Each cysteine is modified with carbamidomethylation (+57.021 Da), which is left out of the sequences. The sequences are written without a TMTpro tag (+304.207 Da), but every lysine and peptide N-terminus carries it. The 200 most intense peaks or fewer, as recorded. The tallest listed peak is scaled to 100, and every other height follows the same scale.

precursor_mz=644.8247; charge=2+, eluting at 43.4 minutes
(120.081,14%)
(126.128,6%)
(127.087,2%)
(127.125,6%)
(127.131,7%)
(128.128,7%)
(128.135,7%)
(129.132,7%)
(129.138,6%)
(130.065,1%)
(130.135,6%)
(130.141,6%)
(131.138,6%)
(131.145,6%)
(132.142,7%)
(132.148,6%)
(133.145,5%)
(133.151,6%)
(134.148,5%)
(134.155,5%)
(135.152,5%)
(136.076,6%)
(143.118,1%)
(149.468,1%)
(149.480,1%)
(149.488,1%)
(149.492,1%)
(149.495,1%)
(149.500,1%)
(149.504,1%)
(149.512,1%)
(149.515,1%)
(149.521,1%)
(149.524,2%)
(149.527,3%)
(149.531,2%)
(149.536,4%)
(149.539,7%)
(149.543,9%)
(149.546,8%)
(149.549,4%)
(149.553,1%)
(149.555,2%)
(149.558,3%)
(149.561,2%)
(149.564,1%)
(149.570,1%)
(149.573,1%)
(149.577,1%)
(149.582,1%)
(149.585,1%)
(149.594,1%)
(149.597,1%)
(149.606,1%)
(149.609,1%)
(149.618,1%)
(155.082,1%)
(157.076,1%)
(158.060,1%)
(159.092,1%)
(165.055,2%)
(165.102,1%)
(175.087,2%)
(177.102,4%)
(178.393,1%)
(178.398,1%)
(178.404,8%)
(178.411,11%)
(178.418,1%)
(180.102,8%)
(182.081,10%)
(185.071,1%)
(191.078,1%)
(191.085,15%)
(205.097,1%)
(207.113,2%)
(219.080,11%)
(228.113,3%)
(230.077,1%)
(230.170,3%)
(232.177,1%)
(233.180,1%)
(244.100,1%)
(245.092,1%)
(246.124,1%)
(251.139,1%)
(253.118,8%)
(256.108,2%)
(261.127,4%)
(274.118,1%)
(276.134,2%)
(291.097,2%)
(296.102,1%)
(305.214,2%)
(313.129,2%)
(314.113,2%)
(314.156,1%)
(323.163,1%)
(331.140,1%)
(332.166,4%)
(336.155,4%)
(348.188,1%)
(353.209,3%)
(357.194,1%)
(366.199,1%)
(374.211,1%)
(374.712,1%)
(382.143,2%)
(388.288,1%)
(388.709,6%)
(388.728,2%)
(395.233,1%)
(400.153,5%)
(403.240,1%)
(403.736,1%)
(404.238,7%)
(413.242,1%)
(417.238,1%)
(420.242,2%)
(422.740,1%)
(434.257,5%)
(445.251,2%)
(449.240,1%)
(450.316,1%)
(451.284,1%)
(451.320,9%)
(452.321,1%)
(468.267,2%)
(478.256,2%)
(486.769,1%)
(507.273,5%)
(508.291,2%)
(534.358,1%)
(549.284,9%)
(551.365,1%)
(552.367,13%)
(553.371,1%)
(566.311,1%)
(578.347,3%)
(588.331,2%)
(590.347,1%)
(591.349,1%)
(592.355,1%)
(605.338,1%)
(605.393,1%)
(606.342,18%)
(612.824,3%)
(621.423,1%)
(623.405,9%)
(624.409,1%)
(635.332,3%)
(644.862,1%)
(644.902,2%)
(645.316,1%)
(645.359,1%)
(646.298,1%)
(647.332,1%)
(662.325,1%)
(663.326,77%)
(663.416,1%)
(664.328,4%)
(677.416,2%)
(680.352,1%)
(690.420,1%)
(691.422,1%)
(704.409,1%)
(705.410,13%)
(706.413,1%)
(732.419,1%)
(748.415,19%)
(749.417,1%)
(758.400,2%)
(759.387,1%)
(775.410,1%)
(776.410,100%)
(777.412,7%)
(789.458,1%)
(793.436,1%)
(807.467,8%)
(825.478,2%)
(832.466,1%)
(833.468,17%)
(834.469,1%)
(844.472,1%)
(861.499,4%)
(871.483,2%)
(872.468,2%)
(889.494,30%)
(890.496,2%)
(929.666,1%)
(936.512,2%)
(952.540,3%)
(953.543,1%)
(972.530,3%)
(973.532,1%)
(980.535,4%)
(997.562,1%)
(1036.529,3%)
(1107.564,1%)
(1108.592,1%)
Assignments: y1 +Y (182.08), y2 +A (253.12), y3 +M[+15.9949] (400.15), b1 +E (434.26), b2 +D (549.28), b3 +N (663.33), b4 +L (776.41), b5 +L (889.49), b6 +M[+15.9949] (1036.53), b7 +A (1107.56), y3-CH4SO (336.16), y3-H2O (382.14), y4-CH4SO (449.24), b4-H2O (758.40), b4-NH3 (759.39), b5-H2O (871.48), b5-NH3 (872.47), b6-CH4SO (972.53), a3 (635.33), a4 (748.42), a5 (861.50), p-CH4SO 2+ (612.82), int M[+15.9949]A-CO (191.09), int M[+15.9949]A (219.08), int DN (230.08), int LM[+15.9949] (261.13), int LM[+15.9949]A (332.17), int LLM[+15.9949] (374.21), int LLM[+15.9949]A (445.25), imm. Y (136.08), tag ion (305.21), tag reporter (126.13), tag reporter (127.13), tag reporter (127.13), tag reporter (128.13), tag reporter (128.14), tag reporter (129.13), tag reporter (129.14), tag reporter (130.14), tag reporter (130.14), tag reporter (131.14), tag reporter (131.15), tag reporter (132.14), tag reporter (132.15), tag reporter (133.15), tag reporter (133.15), tag reporter (134.15), tag reporter (134.16), tag reporter (135.15), b3 M+1 (664.33), a4 M+1 (749.42), b4 M+1 (777.41), b5 M+1 (890.50), b6-CH4SO M+1 (973.53)
Ranked matches:
1. EDNLLM[+15.9949]AY	99%
Modifications: oxidation on M6 | Calculated monoisotopic mass: 1287.6341 Da | Share of listed intensity explained: 59% | Source protein: 26S proteasome non-ATPase regulatory subunit 1 (PSMD1, Q99460) | Neutral mass: 1287.635 Da | Peptide ends: one end was not made by the enzyme | Order not shown by the fragments: none

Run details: Sample source (organism): Homo sapiens. The sample: strain: HCT116; material: cell lysate; extract: soluble fraction after 48-58 °C heat gradient; multiplexed treatments: water control, O-acetyl-ADP-ribose, ADP-ribose, nicotinamide, NAD, AMP (1 mM each). Enzyme: trypsin. Acquisition: HCD on Orbitrap Fusion Lumos.